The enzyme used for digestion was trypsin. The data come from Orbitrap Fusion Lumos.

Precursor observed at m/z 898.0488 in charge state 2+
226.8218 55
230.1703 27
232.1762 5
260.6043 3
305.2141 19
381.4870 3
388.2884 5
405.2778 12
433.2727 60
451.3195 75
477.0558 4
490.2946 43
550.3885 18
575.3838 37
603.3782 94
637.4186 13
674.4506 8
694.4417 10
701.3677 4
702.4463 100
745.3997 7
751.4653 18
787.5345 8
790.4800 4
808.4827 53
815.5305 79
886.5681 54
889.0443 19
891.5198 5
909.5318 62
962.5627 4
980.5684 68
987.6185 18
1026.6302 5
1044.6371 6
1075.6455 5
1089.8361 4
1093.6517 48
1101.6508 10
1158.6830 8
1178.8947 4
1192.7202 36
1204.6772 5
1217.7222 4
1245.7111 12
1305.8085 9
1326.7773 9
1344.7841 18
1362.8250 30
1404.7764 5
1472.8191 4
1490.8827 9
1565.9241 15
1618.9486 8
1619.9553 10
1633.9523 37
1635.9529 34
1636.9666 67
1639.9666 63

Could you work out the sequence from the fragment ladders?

The 2+ precursor ion, m/z 898.0488, has neutral mass 1794.083 Da.

Take water plus a proton (19.018) as the start and read the y series from the C-terminus:
y1 451.3195: +432.3017 = K(+304.21)
y2 550.3885: +99.0690 = V
y3 637.4186: +87.0301 = S
y4 694.4417: +57.0231 = G
y5 751.4653: +57.0236 = G
y6 808.4827: +57.0174 = G
y7 909.5318: +101.0491 = T
y8 980.5684: +71.0366 = A
y9 1093.6517: +113.0833 = L/I
y10 1192.7202: +99.0685 = V
y11 1305.8085: +113.0883 = L/I
y12 1362.8250: +57.0165 = G
Intact peptide (MH+) less the final y ion: 432.27 = Q with the terminal +304.21

For the b series, read from the N-terminus and start from a proton (1.007):
b1 433.2727: +432.2654 = Q with the terminal +304.21
b2 490.2946: +57.0219 = G
b3 603.3782: +113.0836 = L/I
b4 702.4463: +99.0681 = V
b5 815.5305: +113.0842 = L/I
b6 886.5681: +71.0376 = A
b7 987.6185: +101.0504 = T
b8 1044.6371: +57.0186 = G
b9 1101.6508: +57.0137 = G
b10 1158.6830: +57.0322 = G
b11 1245.7111: +87.0281 = S
b12 1344.7841: +99.0730 = V
MH+ minus water minus the last b ion: 432.30 = K(+304.21)

The peptide [+304.2071]-QGIVLATGGGSVK[+304.2071] is the match, with a theoretical mass of 1794.086 Da. The mass differences alone cannot distinguish L from I.

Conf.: firm
Interpreted peaks:
- 451.3195: y1 +K[+304.2071]
- 550.3885: y2 +V
- 637.4186: y3 +S
- 694.4417: y4 +G
- 751.4653: y5 +G
- 808.4827: y6 +G
- 909.5318: y7 +T
- 980.5684: y8 +A
- 1093.6517: y9 +L
- 1192.7202: y10 +V
- 1305.8085: y11 +I
- 1362.8250: y12 +G
- 433.2727: b1 +[+304.2071]-Q
- 490.2946: b2 +G
- 603.3782: b3 +I
- 702.4463: b4 +V
- 815.5305: b5 +L
- 886.5681: b6 +A
- 987.6185: b7 +T
- 1044.6371: b8 +G
- 1101.6508: b9 +G
- 1158.6830: b10 +G
- 1245.7111: b11 +S
- 1344.7841: b12 +V
- 790.4800: y6-H2O
- 891.5198: y7-H2O
- 962.5627: y8-H2O
- 1075.6455: y9-H2O
- 1026.6302: b8-H2O
- 1326.7773: b12-H2O
- 405.2778: a1
- 575.3838: a3
- 674.4506: a4
- 787.5345: a5
- 1217.7222: a11
- 889.0443: prec-H2O++
- 305.2141: intact tag